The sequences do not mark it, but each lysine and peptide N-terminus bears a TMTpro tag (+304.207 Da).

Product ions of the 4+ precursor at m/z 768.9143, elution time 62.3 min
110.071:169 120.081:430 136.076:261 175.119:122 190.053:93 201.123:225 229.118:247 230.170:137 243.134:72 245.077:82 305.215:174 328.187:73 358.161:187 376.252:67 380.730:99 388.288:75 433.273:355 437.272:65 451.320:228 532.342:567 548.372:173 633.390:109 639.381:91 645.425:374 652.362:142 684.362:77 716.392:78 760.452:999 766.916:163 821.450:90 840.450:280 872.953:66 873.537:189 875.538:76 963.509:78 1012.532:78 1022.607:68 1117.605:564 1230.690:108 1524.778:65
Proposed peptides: {"QVLDLEDLVFTQGSHFM[Oxidation]ANKR": "90%"}
Modified residues: oxidation on M17 | Chemical formula: C124[13C]14H220N32[15N]4O40S | Error: -2.5 ppm | Intensity explained: 70% | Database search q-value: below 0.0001 | Source protein: U5 small nuclear ribonucleoprotein 200 kDa helicase (SNRNP200, O75643) | Position in protein: 407-427 | Observed mass: 3071.628 Da | Residues the ladder does not order: E6-D7, V9-Q12, G13-K20
Peak annotations: 175.119 is y1, 684.362 is y9^2+, 433.273 is b1, 532.342 is b2, 645.425 is b3, 760.452 is b4, 873.537 is b5, 1117.605 is b7, 1230.690 is b8, 875.538 is y5-CH4SO, 1022.607 is y6-CH4SO, 652.362 is y9-CH4SO^2+, 201.123 is internal LD-CO, 229.118 is internal LD, 243.134 is internal LE, 245.077 is internal ED, 328.187 is internal VLD, 358.161 is internal DLE, 110.071 is imm(H), 120.081 is imm(F), 305.215 is cleaved tag

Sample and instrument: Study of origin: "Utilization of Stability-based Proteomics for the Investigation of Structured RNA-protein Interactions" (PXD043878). Organism of origin: Homo sapiens. Sample conditions: strain: LNCaP; material: nuclear lysate. Enzyme: trypsin. Fragment spectra were generated by HCD and measured on Orbitrap Exploris 480.